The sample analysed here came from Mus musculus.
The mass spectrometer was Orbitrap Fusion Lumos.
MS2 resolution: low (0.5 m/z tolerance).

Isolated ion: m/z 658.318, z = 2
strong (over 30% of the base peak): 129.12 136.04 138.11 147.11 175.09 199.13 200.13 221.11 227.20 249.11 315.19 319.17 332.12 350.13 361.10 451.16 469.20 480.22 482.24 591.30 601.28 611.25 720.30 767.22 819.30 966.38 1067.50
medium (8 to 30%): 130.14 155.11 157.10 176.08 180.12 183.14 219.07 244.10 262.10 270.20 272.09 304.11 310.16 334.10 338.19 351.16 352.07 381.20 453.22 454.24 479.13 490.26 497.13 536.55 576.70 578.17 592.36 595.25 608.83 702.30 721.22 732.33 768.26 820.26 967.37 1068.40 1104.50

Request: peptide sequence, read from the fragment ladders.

With m/z 658.318 and charge 2+, the precursor has a neutral mass of 1314.621 Da.

y ladder, starting at 19.018 for water plus a proton, read from the C-terminus:
y1 175.09: +156.07 = R
y? 361.10: +186.01 = maybe W, or A + D, or E + G, or S + V; order not shown
y? 490.26: +129.16 = E
y? 591.30: +101.04 = T
y? 720.30: +129.00 = E
y? 819.30: +99.00 = V
y? 966.38: +147.08 = F
y? 1067.50: +101.12 = T
Subtract the last y ion from the whole peptide (MH+): 248.13 = maybe F + T, or M(+15.99) + T; order not shown

Beginning at a proton (1.007), read the b ions from the N-terminus:
b2 249.11: +248.10 = maybe F + T, or M(+15.99) + T; order not shown
b3 350.13: +101.02 = T
b4 497.13: +147.00 = F

What the steps support is [248.10]TFVETE[186.01]R; they leave the rest open.

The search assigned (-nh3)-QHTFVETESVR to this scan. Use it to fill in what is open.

- (-nh3)-QH: calculated 248.091, observed 248.10
- SV: calculated 186.100, observed 186.01
Whole peptide: calculated 1314.620 Da, measured 1314.621.

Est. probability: 99%
Assignments: y1-H2O at 157.10 | y1 at 175.09 | a2 at 221.11 | b2 at 249.11 | b3-H2O at 332.12 | b3 at 350.13 | b3 13C at 351.16 | y3 at 361.10 | b4-H2O at 479.13 | b4-NH3 at 480.22 | y4 at 490.26 | b4 at 497.13 | b5-H2O at 578.17 | y5 at 591.30 | y5 13C at 592.36 | y6-H2O at 702.30 | y6 at 720.30 | y6 13C at 721.22 | y7 at 819.30 | y7 13C at 820.26 | y8 at 966.38 | y8 13C at 967.37 | y9 at 1067.50 | y9 13C at 1068.40